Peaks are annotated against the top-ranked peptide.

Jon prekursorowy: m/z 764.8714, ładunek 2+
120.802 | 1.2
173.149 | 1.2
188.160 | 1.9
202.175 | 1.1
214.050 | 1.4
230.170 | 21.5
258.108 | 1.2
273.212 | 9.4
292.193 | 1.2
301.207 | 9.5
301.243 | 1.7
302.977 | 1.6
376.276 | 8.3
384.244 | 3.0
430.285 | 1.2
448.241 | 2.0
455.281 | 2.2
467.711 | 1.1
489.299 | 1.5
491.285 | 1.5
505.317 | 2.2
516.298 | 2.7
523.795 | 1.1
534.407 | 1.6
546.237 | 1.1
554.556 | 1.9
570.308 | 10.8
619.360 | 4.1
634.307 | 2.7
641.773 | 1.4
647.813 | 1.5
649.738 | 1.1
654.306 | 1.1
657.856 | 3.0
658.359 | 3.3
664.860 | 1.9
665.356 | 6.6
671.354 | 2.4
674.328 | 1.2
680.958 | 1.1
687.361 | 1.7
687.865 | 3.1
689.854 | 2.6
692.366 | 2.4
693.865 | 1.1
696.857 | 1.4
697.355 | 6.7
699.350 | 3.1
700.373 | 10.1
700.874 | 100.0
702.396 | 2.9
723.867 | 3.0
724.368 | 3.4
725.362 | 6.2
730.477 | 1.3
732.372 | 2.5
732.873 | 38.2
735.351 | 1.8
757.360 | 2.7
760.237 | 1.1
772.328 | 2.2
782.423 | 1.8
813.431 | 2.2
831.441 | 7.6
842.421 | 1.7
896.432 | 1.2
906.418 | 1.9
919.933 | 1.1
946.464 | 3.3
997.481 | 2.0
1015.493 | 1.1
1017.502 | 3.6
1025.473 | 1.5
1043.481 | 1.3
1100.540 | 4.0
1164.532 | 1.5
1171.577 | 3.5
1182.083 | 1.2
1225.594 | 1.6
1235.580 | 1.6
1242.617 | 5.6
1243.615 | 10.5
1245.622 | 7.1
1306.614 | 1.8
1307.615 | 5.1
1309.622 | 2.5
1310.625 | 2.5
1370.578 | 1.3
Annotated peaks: y1 = 376.276, y2 = 505.317, y3 = 619.360, b1 = 301.207, b2 = 448.241, b4 = 634.307, y4-CH4SO = 702.396, y5-CH4SO = 831.441, y6-CH4SO = 946.464, y7-CH4SO = 1017.502, y8-CH4SO = 1164.532, b2-CH4SO = 384.244, b3-CH4SO = 455.281, b4-CH4SO = 570.308, b5-CH4SO = 699.350, a1 = 273.212, a3 = 491.285, parent-CH4SO(2+) = 732.873, cleaved tag = 230.170
Ranked matches:
1) (+229.16)-AM(+15.99)ADEM(+15.99)NEK(+229.16): fairly confident
Chemical formula: C56[13C]8H107N13[15N]2O23S2
Theoretical neutral mass: 1527.7315 Da
Cleavages seen: 6 of 8
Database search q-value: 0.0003
Source protein: Caveolin-1 (CAV1, Q2QLB0)
Stretches of unproven order: A3-D4, E5-M6

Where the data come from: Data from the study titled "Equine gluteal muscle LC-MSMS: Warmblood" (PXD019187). Taxon: Equus caballus. Snap-frozen gluteal muscle in RIPA buffer; FASP trypsin digest; C18 desalting; TMT10 labelling, pooled; OFFGEL fractionation into 12 fractions; EASY-nLC 1200 C18 nano-LC; Q Exactive HF-X, top 20 HCD. Experimental condition: strain: Warmblood; material: gluteus medius muscle; mixed groups: myofibrillar myopathy and control horses in one TMT10 set; extract: RIPA buffer protein extract, tryptic peptides. Proteins were digested with trypsin.